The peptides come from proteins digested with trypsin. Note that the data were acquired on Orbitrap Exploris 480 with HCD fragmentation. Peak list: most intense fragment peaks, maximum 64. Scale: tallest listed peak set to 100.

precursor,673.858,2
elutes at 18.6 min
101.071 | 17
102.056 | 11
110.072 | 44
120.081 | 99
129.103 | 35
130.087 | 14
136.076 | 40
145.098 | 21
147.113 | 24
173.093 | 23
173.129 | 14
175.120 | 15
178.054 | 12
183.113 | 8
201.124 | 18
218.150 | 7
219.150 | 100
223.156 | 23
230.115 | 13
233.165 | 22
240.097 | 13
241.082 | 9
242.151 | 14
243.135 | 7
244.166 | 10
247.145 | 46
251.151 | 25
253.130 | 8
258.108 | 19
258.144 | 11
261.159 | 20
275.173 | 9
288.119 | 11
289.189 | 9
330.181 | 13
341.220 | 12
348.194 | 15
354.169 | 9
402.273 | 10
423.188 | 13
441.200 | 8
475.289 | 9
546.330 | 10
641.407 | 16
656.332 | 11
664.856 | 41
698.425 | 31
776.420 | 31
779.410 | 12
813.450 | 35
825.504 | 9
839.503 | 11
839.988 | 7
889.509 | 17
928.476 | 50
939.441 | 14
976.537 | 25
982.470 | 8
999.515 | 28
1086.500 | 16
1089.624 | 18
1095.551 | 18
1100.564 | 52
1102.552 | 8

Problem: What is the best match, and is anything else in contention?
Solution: QELSLTEASLQK [0.90]

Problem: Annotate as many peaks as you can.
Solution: {"147.11": "y1", "275.17": "y2", "475.29": "y4", "546.33": "y5", "776.42": "y7", "889.51": "y8", "976.54": "y9", "1089.62": "y10", "258.11": "b2", "129.10": "y1-H2O", "130.09": "y1-NH3", "258.14": "y2-NH3", "240.10": "b2-H2O", "241.08": "b2-NH3", "354.17": "b3-NH3", "441.20": "b4-NH3", "101.07": "a1", "230.12": "a2", "664.86": "prec-H2O++", "288.12": "EAS internal", "102.06": "immonium E"}